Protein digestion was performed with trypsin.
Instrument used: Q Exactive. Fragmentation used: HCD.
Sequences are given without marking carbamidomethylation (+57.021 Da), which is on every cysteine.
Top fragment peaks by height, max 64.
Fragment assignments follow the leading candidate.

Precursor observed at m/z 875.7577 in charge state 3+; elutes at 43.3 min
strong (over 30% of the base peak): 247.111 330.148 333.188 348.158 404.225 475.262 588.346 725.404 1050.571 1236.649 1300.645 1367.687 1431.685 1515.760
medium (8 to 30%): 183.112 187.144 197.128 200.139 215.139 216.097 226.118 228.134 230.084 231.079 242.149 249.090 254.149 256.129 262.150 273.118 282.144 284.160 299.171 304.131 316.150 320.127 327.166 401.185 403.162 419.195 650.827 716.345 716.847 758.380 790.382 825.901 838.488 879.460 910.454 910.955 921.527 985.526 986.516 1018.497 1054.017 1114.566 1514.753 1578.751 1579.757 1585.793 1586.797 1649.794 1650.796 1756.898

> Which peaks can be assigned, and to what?
* 262.150 = y(2)
* 333.188 = y(3)
* 404.225 = y(4)
* 475.262 = y(5)
* 588.346 = y(6)
* 725.404 = y(7)
* 838.488 = y(8)
* 985.526 = y(9)
* 1114.566 = y(10)
* 1300.645 = y(11)
* 650.827 = y(11)++
* 1431.685 = y(12)
* 716.345 = y(12)++
* 1578.751 = y(13)
* 1649.794 = y(14)
* 910.454 = y(16)++
* 247.111 = b(2)
* 348.158 = b(3)
* 419.195 = b(4)
* 921.527 = y(9)-CH4SO
* 1050.571 = y(10)-CH4SO
* 1236.649 = y(11)-CH4SO
* 1367.687 = y(12)-CH4SO
* 1514.753 = y(13)-CH4SO
* 1585.793 = y(14)-CH4SO
* 183.112 = b(2)-CH4SO
* 284.160 = b(3)-CH4SO
* 330.148 = b(3)-H2O
* 401.185 = b(4)-H2O
* 216.097 = int SQ
* 231.079 = int M[+15.9949]T-H2O
* 242.149 = int GLA
* 249.090 = int M[+15.9949]T
* 273.118 = int SQG
* 299.171 = int QGL
* 320.127 = int M[+15.9949]TA
* 716.847 = y(12)++ 13C
* 910.955 = y(16)++ 13C
* 1515.760 = y(13)-CH4SO 13C
* 1579.757 = y(13) 13C
* 1586.797 = y(14)-CH4SO 13C
* 1650.796 = y(14) 13C

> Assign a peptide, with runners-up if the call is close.
VM[+15.9949]TATASQGLAFMWEM[+15.9949]LHIAAASR
P(correct): 99%

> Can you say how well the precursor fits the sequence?
The mass error is -1.4 ppm, as the calculated m/z is 875.7589.

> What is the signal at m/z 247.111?
The ion observed at m/z 247.111 is b(2). It represents the first 2 residues (VM), charge 1+.